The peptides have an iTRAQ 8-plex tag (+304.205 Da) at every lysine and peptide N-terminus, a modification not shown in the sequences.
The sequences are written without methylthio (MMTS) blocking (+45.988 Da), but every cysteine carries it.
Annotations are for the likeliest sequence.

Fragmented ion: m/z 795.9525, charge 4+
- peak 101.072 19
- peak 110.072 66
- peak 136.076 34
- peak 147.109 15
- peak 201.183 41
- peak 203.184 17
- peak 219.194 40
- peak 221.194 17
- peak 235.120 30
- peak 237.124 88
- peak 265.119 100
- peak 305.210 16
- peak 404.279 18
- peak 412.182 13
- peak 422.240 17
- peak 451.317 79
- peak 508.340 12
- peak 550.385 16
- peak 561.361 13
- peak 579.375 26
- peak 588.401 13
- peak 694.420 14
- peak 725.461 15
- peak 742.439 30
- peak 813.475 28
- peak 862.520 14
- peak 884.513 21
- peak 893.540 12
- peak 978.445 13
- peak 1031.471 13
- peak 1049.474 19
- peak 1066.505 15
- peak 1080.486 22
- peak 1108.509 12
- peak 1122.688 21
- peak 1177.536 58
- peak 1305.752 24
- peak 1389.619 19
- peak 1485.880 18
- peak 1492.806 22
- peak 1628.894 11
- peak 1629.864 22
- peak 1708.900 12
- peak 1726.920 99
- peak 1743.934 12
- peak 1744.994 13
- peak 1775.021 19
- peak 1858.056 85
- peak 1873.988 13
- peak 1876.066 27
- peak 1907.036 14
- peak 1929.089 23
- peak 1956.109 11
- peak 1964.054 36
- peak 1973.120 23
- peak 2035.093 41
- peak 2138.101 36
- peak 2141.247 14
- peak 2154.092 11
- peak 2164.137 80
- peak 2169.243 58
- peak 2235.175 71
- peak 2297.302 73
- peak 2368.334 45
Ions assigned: 451.317 [y1 +K] | 579.375 [y2 +Q] | 742.439 [y3 +Y] | 813.475 [y4 +A] | 884.513 [y5 +A] | 1305.752 [y9] | 404.279 [b1 +V] | 588.401 [b3 +LA] | 725.461 [b4 +H] | 862.520 [b5 +H] | 1775.021 [b10] | 1876.066 [b11 +T] | 1973.120 [b12 +P] | 2169.243 [b14 +PV] | 2297.302 [b15 +Q] | 2368.334 [b16 +A] | 561.361 [y2-H2O] | 1858.056 [b11-H2O] | 1956.109 [b12-NH3] | 2141.247 [a14] | 422.240 [int(PPVQ)] | 101.072 [imm. Q] | 110.072 [imm. H] | 136.076 [imm. Y] | 305.210 [whole tag]
Likeliest peptide: VLAHHFGKEFTPPVQAAYQK, 99%
Modifications: only the fixed ones; Intensity explained: 41%; Source protein: Hemoglobin subunit beta (HBB, P68871); Position in protein: 114-133; Organism: Homo sapiens; Observed mass: 3179.781 Da; Termini: one end was not made by the enzyme; Stretches of unproven order: L2-A3, F6-F10, P13-V14

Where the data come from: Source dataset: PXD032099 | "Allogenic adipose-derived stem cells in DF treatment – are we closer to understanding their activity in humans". Species sampled: Homo sapiens. Sample conditions: material: wound scraping; clinical group: neuropathic diabetic foot ulcer. The digest was prepared with trypsin. Which instrument? Q Exactive. Peaks come from MaxQuant's processed lists, in which most multiply charged fragments are given as 1+.